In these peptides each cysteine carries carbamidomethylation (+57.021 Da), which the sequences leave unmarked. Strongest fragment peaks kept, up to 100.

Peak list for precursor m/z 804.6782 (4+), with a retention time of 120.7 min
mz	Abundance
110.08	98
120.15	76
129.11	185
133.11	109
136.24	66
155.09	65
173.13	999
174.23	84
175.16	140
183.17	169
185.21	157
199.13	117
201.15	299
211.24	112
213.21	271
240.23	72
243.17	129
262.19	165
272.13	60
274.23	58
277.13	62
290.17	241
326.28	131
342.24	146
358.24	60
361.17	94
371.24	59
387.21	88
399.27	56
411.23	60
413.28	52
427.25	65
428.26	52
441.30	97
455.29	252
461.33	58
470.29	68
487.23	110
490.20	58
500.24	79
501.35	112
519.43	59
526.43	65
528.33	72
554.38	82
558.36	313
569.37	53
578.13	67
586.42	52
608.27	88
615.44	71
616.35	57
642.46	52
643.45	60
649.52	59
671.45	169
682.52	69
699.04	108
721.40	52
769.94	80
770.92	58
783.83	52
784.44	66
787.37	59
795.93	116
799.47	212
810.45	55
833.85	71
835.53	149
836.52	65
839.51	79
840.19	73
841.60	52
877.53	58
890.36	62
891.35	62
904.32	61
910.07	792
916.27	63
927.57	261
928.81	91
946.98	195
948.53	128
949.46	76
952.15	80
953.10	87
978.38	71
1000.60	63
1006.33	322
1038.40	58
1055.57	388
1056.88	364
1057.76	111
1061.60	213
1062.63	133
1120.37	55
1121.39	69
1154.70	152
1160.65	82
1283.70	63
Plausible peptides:
  TVCEPIFEKPLAEISFGHVLLNLFNTAR, 99%
Chemical formula: C148H231N37O41S
Bond coverage: 13 of 27
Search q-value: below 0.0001
Stretches of unproven order: T1-V2, P5-K9, P10-A12, E13-H18, N25-A27
What each peak is: 175.16 [y1] | 461.33 [y4] | 608.27 [y5] | 721.40 [y6] | 835.53 [y7] | 948.53 [y8] | 1061.60 [y9] | 1160.65 [y10] | 916.27 [y16 2+] | 1056.88 [y19 2+] | 1006.33 [y26 3+] | 201.15 [b2] | 361.17 [b3] | 490.20 [b4] | 183.17 [b2-H2O] | 173.13 [a2] | 110.08 [H immonium] | 120.15 [F immonium] | 836.52 [y7 13C] | 949.46 [y8 13C] | 1062.63 [y9 13C]

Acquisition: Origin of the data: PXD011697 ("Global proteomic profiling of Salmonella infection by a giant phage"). The protease here was trypsin. The mass spectrometer used for acquisition was Orbitrap Fusion Lumos. Expect fragment mass errors of up to 0.5 m/z.